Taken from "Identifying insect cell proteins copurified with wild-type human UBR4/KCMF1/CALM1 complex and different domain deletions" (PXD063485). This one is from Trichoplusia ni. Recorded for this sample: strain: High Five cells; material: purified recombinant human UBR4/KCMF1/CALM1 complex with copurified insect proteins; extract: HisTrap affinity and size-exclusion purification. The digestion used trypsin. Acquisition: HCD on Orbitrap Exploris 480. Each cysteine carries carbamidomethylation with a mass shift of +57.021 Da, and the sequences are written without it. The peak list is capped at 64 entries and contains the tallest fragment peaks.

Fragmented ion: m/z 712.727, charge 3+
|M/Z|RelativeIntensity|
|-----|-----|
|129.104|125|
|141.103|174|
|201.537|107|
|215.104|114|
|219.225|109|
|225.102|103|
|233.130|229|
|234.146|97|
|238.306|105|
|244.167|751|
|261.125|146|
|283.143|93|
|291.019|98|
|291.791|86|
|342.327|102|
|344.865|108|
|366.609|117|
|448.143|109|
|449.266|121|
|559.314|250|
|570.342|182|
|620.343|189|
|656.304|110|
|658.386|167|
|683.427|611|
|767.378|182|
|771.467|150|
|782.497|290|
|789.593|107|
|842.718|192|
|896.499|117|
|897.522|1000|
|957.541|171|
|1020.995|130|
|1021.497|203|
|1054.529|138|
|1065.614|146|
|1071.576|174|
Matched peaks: 244.167 = y2 +PK | 559.314 = y5 +VTD | 658.386 = y6 +V | 771.467 = y7 +I | 957.541 = y9 +GE | 1071.576 = y10 +N | 620.343 = y12++ +PA | 570.342 = b6 | 683.427 = b7 +I | 782.497 = b8 +V | 897.522 = b9 +D | 449.266 = b9++ | 1065.614 = b11 +PA | 129.104 = y1-H2O | 215.104 = int VD | 283.143 = int PAN
Match: IRTAAGIVDPANGEIVVTDPK, 99%
Elemental formula: C93H158N26O31; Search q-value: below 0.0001; Protein match: Protein 4.1 homolog isoform X1 (LOC113494423, A0A7E5VJS5); Precursor neutral mass: 2135.159 Da